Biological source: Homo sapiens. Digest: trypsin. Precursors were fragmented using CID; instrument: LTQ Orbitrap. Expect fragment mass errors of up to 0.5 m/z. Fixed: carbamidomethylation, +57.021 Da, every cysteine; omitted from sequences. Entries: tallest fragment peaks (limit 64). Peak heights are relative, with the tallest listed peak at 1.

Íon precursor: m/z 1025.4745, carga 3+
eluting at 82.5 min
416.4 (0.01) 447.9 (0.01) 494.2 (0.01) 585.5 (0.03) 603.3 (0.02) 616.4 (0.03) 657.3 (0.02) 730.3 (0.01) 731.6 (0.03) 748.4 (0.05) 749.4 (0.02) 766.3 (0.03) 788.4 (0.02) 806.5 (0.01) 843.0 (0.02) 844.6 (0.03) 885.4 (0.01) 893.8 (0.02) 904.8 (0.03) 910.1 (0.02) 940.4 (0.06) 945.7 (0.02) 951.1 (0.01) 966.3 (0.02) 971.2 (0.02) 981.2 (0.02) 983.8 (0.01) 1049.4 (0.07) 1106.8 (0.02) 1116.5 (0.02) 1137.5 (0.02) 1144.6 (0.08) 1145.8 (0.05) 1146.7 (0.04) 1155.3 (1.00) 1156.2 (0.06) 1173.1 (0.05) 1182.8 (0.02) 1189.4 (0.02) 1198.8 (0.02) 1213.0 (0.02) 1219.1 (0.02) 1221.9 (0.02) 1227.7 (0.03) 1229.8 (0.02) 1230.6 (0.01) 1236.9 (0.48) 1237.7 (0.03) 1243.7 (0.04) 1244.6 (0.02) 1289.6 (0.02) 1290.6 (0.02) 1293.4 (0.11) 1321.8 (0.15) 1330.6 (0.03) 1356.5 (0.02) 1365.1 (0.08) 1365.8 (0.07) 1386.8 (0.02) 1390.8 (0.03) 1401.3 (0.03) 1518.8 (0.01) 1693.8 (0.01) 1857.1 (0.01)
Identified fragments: [(616.4, "y5"), (731.6, "y6"), (844.6, "y7"), (1144.6, "y9"), (1243.7, "y10"), (1390.8, "y11"), (1155.3, "y20^2+"), (1236.9, "y21^2+"), (1293.4, "y22^2+"), (1321.8, "y23^2+"), (1365.1, "y24^2+"), (766.3, "b8"), (1289.6, "b13"), (843.0, "b17^2+"), (966.3, "b19^2+"), (1227.7, "y21-H2O^2+"), (748.4, "b8-H2O"), (749.4, "b8-H2O M+1"), (1145.8, "y9 M+1"), (1244.6, "y10 M+1"), (1290.6, "b13 M+1")]
Proposed peptide: GGCASGLYPDAFAPVAQFVNWIDSIIQR with a sodium ion in place of a proton (+21.982 Da) (unlocalised) [90%]
Protein's organism: Homo sapiens